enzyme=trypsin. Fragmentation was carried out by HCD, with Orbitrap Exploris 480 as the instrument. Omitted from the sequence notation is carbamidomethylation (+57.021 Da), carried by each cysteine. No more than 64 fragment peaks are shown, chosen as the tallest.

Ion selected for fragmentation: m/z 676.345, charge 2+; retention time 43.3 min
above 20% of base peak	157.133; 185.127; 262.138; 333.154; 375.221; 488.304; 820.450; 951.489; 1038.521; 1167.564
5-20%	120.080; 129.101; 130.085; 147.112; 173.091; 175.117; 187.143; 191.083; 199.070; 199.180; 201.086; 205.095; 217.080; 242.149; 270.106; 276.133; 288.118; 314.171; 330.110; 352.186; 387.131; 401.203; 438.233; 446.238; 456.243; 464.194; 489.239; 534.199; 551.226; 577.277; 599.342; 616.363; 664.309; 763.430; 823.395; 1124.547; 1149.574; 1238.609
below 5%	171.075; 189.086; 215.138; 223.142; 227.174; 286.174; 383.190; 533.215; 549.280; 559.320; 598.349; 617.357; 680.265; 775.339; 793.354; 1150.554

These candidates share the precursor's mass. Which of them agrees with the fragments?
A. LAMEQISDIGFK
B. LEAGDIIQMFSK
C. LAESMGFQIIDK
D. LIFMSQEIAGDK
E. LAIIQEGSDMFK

Option C. How many b and y ions match? 4 for A, 4 for B, 14 for C, 4 for D and 4 for E.

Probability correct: 0.99
Assigned peaks:
147.11,y1
262.14,y2
375.22,y3
488.30,y4
616.36,y5
763.43,y6
820.45,y7
951.49,y8
1038.52,y9
1167.56,y10
1238.61,y11
185.13,b2
314.17,b3
401.20,b4
129.10,y1-H2O
130.09,y1-NH3
598.35,y5-H2O
383.19,b4-H2O
157.13,a2
286.17,a3
173.09,internal AE-CO
189.09,internal ES-CO
199.07,internal ES-H2O
199.18,internal II-CO
201.09,internal AE
205.10,internal GF
217.08,internal ES
227.17,internal II
242.15,internal QI
270.11,internal AES-H2O
276.13,internal FQ
288.12,internal AES
333.15,internal GFQ
446.24,internal GFQI
464.19,internal MGFQ
120.08,F immonium